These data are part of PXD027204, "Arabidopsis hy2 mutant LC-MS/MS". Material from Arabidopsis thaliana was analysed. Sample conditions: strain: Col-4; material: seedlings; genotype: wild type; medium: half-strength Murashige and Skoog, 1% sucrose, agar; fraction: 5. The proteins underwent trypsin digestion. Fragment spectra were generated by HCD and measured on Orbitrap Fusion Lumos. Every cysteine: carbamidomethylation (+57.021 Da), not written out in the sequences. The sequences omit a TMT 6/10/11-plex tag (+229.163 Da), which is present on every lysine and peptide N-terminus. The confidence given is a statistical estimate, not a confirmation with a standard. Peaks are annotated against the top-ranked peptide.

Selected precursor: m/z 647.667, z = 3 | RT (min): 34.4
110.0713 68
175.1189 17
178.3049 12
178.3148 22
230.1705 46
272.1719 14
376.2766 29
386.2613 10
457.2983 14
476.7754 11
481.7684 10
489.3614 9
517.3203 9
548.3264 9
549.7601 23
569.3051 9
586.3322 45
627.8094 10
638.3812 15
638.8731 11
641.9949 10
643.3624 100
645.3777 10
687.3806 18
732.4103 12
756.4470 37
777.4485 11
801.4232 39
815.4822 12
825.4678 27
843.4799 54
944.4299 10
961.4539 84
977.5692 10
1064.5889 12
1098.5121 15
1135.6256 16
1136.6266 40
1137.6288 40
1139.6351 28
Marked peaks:
ion	m/z
H immonium	110.0713
y1	175.1189
intact tag	230.1705
b2	386.2613
b3	457.2983
b8-H2O^2	481.7684
y9^2	549.7601
y5-NH3	569.3051
y5	586.3322
b10^2	627.8094
parent-NH3^3	641.9949
b5	643.3624
y6	687.3806
b6	756.4470
y7	801.4232
a7	815.4822
b7-H2O	825.4678
b7	843.4799
y8-NH3	944.4299
y8	961.4539
y9	1098.5121
Top candidate: GVAADLSHCNTPSQVR [0.99]
Modifications: only the fixed ones
Chemical formula: C77[13C]4H134N25[15N]O27S
Monoisotopic mass: 1939.9737 Da
Observed mass: 1939.979 Da
Residues the ladder does not order: G1-V2, A4-D5, P12-V15